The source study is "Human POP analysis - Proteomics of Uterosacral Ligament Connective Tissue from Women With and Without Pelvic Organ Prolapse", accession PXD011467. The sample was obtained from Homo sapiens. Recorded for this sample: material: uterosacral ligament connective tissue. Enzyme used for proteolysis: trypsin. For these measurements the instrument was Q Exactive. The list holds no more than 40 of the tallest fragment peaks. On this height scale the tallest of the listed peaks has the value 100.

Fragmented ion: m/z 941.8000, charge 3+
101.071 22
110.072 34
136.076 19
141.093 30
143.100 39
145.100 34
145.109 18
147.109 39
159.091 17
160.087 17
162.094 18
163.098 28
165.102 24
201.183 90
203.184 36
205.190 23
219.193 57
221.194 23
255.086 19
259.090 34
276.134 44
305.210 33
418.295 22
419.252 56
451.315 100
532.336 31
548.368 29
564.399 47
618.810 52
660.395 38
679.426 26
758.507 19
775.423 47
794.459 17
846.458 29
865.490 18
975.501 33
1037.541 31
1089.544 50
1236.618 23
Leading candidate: [iTRAQ8plex]-NLQDAENFFQFQGDADDLK[iTRAQ8plex]
Match confidence: 99%
Modifications: an iTRAQ 8-plex tag on the N-terminus and an iTRAQ 8-plex tag on K19
Chemical formula: C111[13C]14H187N31[15N]2O41
Error: -6.8 ppm
Intensity explained: 44%
Bond coverage: 14 of 18
From protein: Spectrin beta chain, erythrocytic (SPTB, P11277)
Location: 738-756
Species: Homo sapiens
Neutral mass: 2822.378 Da
Order not fixed by the main ion series: F9-Q12, G13-D14
Ions assigned:
101.071 22 Imm-Q
110.072 34 ?
136.076 19 ?
141.093 30 ?
143.100 39 ?
145.100 34 ?
145.109 18 ?
147.109 39 ?
159.091 17 ?
160.087 17 ?
162.094 18 ?
163.098 28 ?
165.102 24 ?
201.183 90 ?
203.184 36 ?
205.190 23 ?
219.193 57 ?
221.194 23 ?
255.086 19 ?
259.090 34 ?
276.134 44 ?
305.210 33 whole tag
418.295 22 ?
419.252 56 b1+
451.315 100 y1+
532.336 31 b2+
548.368 29 ?
564.399 47 y2+
618.810 52 ?
660.395 38 b3+
679.426 26 y3+
758.507 19 ?
775.423 47 b4+
794.459 17 y4+
846.458 29 b5+
865.490 18 y5+
975.501 33 b6+
1037.541 31 y7+
1089.544 50 b7+
1236.618 23 b8+